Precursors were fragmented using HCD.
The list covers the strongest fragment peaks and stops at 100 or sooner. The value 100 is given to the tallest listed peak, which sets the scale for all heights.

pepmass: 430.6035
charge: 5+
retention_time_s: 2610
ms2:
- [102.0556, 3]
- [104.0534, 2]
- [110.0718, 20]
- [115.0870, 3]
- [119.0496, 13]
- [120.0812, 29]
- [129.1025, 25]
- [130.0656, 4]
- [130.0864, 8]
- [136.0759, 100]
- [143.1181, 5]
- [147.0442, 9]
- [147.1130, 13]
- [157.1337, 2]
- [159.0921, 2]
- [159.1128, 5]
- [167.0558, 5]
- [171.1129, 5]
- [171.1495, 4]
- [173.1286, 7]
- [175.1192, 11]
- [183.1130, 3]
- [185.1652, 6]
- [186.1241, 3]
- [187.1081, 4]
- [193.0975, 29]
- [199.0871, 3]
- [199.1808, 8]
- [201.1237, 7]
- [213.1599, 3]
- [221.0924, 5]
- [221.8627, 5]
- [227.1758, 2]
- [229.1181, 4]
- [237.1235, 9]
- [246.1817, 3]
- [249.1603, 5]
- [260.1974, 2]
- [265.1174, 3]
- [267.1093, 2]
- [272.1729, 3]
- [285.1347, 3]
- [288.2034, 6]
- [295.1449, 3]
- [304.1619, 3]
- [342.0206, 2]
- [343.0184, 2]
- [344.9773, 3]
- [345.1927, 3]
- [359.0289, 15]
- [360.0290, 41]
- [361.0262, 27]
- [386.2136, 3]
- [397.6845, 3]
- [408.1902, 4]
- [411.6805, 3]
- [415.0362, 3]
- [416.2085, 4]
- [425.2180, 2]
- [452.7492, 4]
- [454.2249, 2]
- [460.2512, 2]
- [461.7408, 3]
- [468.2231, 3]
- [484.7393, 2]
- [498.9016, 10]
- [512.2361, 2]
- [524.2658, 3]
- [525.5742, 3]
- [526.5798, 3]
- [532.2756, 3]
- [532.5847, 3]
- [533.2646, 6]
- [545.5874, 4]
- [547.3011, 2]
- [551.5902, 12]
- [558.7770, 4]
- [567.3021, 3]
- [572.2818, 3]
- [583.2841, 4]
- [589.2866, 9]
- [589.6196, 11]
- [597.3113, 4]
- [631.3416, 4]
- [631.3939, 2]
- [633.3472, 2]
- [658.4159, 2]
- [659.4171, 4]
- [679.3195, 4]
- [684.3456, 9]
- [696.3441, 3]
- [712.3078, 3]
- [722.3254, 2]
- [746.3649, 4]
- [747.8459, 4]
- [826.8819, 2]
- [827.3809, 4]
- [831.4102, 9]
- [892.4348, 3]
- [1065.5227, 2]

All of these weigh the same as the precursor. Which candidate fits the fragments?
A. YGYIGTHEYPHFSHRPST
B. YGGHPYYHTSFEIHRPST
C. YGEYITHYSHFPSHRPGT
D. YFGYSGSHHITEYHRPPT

Answer: A

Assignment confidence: 99%
Fragment matches:
| m/z | ion |
|---|---|
| 102.0556 | y1-H2O |
| 110.0718 | imm(H) |
| 120.0812 | imm(F) |
| 136.0759 | imm(Y) |
| 193.0975 | a2 |
| 221.0924 | b2 |
| 416.2085 | y7++ |
| 460.2512 | y4 |
| 484.7393 | y8++ |
| 498.9016 | y12+++ |
| 532.5847 | y13+++ |
| 533.2646 | y9++ |
| 551.5902 | y14+++ |
| 589.2866 | y15+++ |
| 589.6196 | y15+++ 13C |
| 597.3113 | y5 |
| 679.3195 | y11++ |
| 684.3456 | y6 |
| 747.8459 | y12++ |
| 826.8819 | y14++ |
| 827.3809 | y14++ 13C |
| 831.4102 | y7 |
| 1065.5227 | y9 |